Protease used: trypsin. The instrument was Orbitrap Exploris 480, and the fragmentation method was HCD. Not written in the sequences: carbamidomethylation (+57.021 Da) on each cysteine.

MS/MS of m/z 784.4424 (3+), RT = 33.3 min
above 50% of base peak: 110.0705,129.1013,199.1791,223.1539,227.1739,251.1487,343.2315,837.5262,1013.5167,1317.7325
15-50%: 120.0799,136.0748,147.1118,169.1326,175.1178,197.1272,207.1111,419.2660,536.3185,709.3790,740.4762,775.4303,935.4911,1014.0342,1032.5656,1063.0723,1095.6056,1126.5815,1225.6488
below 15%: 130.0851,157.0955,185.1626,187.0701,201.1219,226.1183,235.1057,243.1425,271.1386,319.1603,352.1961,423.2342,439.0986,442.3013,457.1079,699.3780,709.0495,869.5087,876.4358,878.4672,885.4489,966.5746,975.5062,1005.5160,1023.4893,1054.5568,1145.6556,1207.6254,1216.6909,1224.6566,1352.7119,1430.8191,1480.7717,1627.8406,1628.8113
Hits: {"IIVGVNKFQQEEEPPKNLLR": "99%"}
Modified residues: none; Elemental formula: C106H175N29O31; Theoretical neutral mass: 2350.3009 Da; Cleavages seen: 13 of 19; Neutral mass: 2350.305 Da; Order not fixed by the main ion series: V3-V5, P15-L18
Explained peaks: y1 at 175.1178, y6 at 740.4762, y7 at 837.5262, y7^2+ at 419.2660, y8 at 966.5746, y9 at 1095.6056, y10 at 1224.6566, y11 at 1352.7119, y12 at 1480.7717, y13 at 1627.8406, y14^2+ at 878.4672, y15^2+ at 935.4911, y18^2+ at 1063.0723, y18^3+ at 709.0495, b2 at 227.1739, b18^2+ at 1032.5656, y10-17 at 1207.6254, y18-17^2+ at 1054.5568, a2 at 199.1791, int. GVN at 271.1386, imm. F at 120.0799, y18^3+ 13C at 709.3790
Likely co-fragmented peptide: HLTALYGEQIVPVK (2+), giving y1 at 147.1118, b2 at 251.1487, y3 at 343.2315, b3 at 352.1961, b4 at 423.2342, y4 at 442.3013, b5 at 536.3185, b6 at 699.3780, y8 at 869.5087, b8 at 885.4489, b10 at 1126.5815, y10 at 1145.6556, y11 at 1216.6909, b11 at 1225.6488, y12 at 1317.7325, y13 at 1430.8191